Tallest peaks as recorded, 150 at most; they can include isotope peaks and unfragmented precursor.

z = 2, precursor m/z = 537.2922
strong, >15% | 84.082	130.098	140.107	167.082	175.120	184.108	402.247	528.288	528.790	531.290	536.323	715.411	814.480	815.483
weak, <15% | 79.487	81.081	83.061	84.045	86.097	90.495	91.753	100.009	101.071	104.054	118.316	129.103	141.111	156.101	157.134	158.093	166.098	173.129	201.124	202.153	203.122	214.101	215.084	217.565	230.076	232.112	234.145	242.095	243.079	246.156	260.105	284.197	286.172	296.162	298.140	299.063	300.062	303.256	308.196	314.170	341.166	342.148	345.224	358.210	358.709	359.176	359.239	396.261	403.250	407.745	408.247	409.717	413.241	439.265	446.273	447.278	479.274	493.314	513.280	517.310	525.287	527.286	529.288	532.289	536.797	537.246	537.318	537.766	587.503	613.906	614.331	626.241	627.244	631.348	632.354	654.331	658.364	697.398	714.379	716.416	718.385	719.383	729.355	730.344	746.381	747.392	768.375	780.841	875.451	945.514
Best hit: QMVK(prop)EGGIR - good, 90%
Calculated mass: 1072.5699 Da | Backbone bonds with an ion: 7 of 8 | From protein: Mitochondrial adenyl nucleotide antiporter SLC25A24 (SLC25A24, Q6NUK1) | Location: 240-248 | Precursor neutral mass: 1072.570 Da
Marked peaks: y1 at 175.120, y3 at 345.224, y4 at 402.247, y5 at 531.290, y6 at 715.411, y6^2 at 358.210, y7 at 814.480, y7^2 at 407.745, y8 at 945.514, b2 at 260.105, b3 at 359.176, b6 at 729.355, y1-17 at 158.093, y5-18 at 513.280, y6-18 at 697.398, b2-18 at 242.095, b2-17 at 243.079, b3-18 at 341.166, b3-17 at 342.148, b4-18 at 525.287, b5-18 at 654.331, b7-18 at 768.375, a1 at 101.071, a2 at 232.112, precursor-18^2 at 528.288, internal-VK(prop) at 284.197, internal-K(prop)E-18 at 296.162, internal-K(prop)E at 314.170, internal-VK(prop)E at 413.241, Imm-E-18 at 84.045, Imm-L/I at 86.097, Imm-M at 104.054, y6^2 M+1 at 358.709, y4 M+1 at 403.250, y7^2 M+1 at 408.247, precursor-18^2 M+1 at 528.790, precursor-18^2 M+2 at 529.288, y5 M+1 at 532.289, y6 M+1 at 716.416, y7 M+1 at 815.483

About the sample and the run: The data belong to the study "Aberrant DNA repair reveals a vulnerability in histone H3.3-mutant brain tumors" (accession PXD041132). The origin of the sample is Homo sapiens. The sample: strain: U2OS; material: cells (histone gel bands from total extract). The proteins underwent trypsin digestion. Instrument and fragmentation method: Q Exactive HF, HCD.